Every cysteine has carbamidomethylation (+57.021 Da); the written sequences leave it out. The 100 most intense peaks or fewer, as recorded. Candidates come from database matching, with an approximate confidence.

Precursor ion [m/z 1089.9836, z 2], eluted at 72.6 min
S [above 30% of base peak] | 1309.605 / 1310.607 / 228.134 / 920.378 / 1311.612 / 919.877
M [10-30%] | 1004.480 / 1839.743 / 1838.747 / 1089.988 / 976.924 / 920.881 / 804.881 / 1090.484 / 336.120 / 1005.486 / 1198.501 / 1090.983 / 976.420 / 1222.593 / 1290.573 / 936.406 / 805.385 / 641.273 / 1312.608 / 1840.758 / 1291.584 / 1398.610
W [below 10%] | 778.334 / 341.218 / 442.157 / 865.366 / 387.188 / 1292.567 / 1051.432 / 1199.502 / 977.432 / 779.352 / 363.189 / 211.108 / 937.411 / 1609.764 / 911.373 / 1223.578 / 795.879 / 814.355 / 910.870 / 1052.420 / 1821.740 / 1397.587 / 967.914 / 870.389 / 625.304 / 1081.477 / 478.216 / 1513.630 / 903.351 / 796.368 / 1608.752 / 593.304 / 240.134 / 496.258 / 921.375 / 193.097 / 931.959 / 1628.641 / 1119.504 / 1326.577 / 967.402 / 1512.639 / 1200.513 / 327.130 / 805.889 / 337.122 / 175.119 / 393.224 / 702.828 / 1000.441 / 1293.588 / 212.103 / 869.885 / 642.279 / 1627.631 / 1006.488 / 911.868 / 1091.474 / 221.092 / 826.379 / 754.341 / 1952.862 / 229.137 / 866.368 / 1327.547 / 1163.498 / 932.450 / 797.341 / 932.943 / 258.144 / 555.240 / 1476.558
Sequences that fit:
1. VQLPNDDAQFDASHYDSEK | secure, 99%
PTMs: none | Molecular formula: C93H135N25O36 | Calculated mass: 2177.9502 Da | Explained intensity: 48% | Cleavages seen: 14 of 18 | Taxon: Homo sapiens | Neutral mass: 2177.953 Da | Order not shown by the fragments: V1-Q2, P4-N5, S17-K19
Fragment annotation: 363.189 y3 | 478.216 y4 | 641.273 y5 | 778.334 y6 | 865.366 y7 | 936.406 y8 | 1051.432 y9 | 1198.501 y10 | 1326.577 y11 | 1397.587 y12 | 1512.639 y13 | 1627.631 y14 | 1838.747 y16 | 919.877 y16 2+ | 976.420 y17 2+ | 228.134 b2 | 341.218 b3 | 258.144 y2-H2O | 1821.740 y16-NH3 | 910.870 y16-H2O 2+ | 967.402 y17-H2O 2+ | 211.108 b2-NH3 | 1081.477 parent-NH3 2+ | 1089.988 parent 2+ | 327.130 int. PND | 442.157 int. PNDD | 229.137 b2 M+1 | 642.279 y5 M+1 | 866.368 y7 M+1 | 911.373 y16-H2O 2+ M+1 | 911.868 y16-H2O 2+ M+2 | 920.378 y16 2+ M+1 | 920.881 y16 2+ M+2 | 921.375 y16 2+ M+3 | 937.411 y8 M+1 | 976.924 y17 2+ M+1 | 977.432 y17 2+ M+2 | 1090.484 parent 2+ M+1 | 1090.983 parent 2+ M+2 | 1199.502 y10 M+1 | 1200.513 y10 M+2 | 1513.630 y13 M+1 | 1628.641 y14 M+1 | 1839.743 y16 M+1 | 1840.758 y16 M+2

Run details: Biological source: Homo sapiens. Recorded for this sample: material: peripheral blood mononuclear cell nuclear extract; treatment: none (nuclear proteome); extract: nuclear extract, FASP digest; method: label-free, SAX fractionation; fraction: SAX pH 3. Ion dissociation was performed by HCD.